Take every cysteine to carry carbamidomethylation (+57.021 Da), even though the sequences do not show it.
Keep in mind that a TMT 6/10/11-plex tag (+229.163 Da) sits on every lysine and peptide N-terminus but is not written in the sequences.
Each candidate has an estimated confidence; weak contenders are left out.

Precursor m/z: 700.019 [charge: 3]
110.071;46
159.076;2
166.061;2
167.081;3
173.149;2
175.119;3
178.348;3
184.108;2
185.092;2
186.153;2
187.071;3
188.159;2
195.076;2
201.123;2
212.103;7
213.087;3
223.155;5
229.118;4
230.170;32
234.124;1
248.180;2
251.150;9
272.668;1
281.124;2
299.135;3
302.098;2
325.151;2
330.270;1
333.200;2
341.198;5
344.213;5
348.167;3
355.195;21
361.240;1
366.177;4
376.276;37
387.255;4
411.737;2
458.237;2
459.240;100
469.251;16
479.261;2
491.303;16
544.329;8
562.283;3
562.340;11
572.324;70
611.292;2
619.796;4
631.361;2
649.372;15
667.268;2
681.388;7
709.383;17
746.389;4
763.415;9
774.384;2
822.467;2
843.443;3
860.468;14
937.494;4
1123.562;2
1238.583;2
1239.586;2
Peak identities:
376.276  y1
491.303  y2
562.340  y3
649.372  y4
763.415  y5
860.468  y6
344.213  b1
459.240  b2
572.324  b3
709.383  b4
355.195  b4^2
822.467  b5
411.737  b5^2
937.494  b6
469.251  b6^2
1123.562  b8
562.283  b8^2
1238.583  b9
619.796  b9^2
272.668  y3-H2O^2
631.361  y4-H2O
746.389  y5-NH3
843.443  y6-NH3
544.329  a3
681.388  a4
159.076  internal SA
184.108  internal PN-CO
185.092  internal DP-CO
187.071  internal DA
201.123  internal DI-CO
212.103  internal PN
213.087  internal DP
223.155  internal IH-CO
229.118  internal DI
251.150  internal IH
281.124  internal PNS-H2O
299.135  internal PNS
302.098  internal DAD
366.177  internal DIH
479.261  internal DIHL
110.071  H immonium
230.170  intact tag
1239.586  b9 iso1
Match: NDIHLDADDPNSADK (very strong)
Theoretical neutral mass: 2097.0380 Da | Cleavages seen: 13 of 14 | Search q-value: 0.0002 | Protein: Protein SCAF11 (SCAF11, Q99590) | Protein positions: 1001-1015 | Measured neutral mass: 2097.035 Da

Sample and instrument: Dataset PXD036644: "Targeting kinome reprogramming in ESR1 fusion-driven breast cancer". The study's record names Homo sapiens and Mus musculus. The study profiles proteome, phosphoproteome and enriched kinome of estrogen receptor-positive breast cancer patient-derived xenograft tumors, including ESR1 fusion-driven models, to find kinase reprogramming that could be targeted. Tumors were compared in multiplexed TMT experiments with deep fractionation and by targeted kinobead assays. The digest was prepared with trypsin. The mass spectrometer used was LTQ Orbitrap, with HCD as the fragmentation method.